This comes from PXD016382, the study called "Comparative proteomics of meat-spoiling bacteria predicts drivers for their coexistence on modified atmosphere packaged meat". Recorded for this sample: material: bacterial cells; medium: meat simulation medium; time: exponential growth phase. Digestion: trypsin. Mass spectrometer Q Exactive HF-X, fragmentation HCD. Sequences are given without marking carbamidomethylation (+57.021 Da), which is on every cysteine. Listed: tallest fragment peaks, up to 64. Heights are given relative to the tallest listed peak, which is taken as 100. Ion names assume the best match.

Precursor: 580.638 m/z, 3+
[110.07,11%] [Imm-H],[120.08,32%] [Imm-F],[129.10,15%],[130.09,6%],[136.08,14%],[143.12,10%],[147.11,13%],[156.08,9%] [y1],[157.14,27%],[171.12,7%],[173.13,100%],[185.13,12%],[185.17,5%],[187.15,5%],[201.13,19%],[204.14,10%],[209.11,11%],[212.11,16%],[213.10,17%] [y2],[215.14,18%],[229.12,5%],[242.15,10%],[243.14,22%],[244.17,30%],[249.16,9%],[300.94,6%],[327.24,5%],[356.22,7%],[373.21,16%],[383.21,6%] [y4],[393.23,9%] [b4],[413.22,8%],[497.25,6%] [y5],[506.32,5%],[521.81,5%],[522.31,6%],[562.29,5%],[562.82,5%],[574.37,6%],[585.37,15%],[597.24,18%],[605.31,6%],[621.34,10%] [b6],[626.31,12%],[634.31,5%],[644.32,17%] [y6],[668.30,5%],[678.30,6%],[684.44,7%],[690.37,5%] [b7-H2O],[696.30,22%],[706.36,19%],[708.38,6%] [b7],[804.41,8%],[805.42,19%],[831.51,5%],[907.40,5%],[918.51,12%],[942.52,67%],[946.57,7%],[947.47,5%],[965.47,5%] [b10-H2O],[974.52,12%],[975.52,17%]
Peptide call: HGVVLDSSTSIFNGIGH 98%
PTMs: none
Explained intensity: 16%
Cleavages seen: 8 of 16
Observed mass: 1738.892 Da
Stretches of unproven order: H1-V4, L5-D6, S8-I11, G14-I15